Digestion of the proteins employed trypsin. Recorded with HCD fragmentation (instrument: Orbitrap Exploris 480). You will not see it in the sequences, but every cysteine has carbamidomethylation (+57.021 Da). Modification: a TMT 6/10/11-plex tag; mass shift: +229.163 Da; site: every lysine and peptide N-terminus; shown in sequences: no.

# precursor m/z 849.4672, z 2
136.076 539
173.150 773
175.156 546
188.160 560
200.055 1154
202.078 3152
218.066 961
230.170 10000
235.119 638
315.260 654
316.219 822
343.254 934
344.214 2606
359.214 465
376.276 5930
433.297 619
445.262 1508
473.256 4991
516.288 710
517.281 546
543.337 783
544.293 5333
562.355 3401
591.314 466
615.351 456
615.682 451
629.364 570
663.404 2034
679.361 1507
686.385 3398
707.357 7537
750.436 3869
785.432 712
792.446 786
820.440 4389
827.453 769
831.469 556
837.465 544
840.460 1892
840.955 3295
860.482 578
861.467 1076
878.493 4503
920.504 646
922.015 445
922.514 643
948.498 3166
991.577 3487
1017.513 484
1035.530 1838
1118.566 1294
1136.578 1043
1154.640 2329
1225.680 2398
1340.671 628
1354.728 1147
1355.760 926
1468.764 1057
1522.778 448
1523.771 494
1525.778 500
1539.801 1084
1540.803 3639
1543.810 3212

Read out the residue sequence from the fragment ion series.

The precursor sits at m/z 849.4672 with charge 2+, so the neutral mass is 1696.920 Da.

y ions in order from the C-terminus, measured from water plus a proton (19.018):
y1 376.276: +357.258 = K(+229.16)
y2 562.355: +186.079 = W
y3 663.404: +101.049 = T
y4 750.436: +87.032 = S
y5 878.493: +128.057 = Q
y6 991.577: +113.084 = L/I
y7 1154.640: +163.063 = Y
y8 1225.680: +71.040 = A
y9 1354.728: +129.048 = E
Last y -> MH+ (whole peptide): 343.20 = N with the terminal +229.16

We read the b series from the N-terminus, starting from a proton (1.007):
b1 344.214: +343.207 = N with the terminal +229.16
b2 473.256: +129.042 = E
b3 544.293: +71.037 = A
b4 707.357: +163.064 = Y
b5 820.440: +113.083 = L/I
b6 948.498: +128.058 = Q
b7 1035.530: +87.032 = S
b8 1136.578: +101.048 = T
From: last b ion; to: whole peptide (MH+ - H2O); difference: 543.34 = maybe K(+229.16) + W; order not shown

Record: peptide NEAYIQSTWK, matched; mass 1696.919 Da, calculated. The ladders do not distinguish L from I.

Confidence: near certain, 99%
What each peak is:
y1 376.276
y2 562.355
y3 663.404
y4 750.436
y5 878.493
y6 991.577
y7 1154.640
y8 1225.680
y9 1354.728
b1 344.214
b2 473.256
b3 544.293
b4 707.357
b5 820.440
b6 948.498
b7 1035.530
b8 1136.578
y5-H2O 860.482
y5-NH3 861.467
b7-H2O 1017.513
b8-H2O 1118.566
a1 316.219
a2 445.262
a4 679.361
a5 792.446
a6 920.504
prec-H2O²⁺ 840.460
prec-NH3²⁺ 840.955
immonium Y 136.076
intact tag 230.170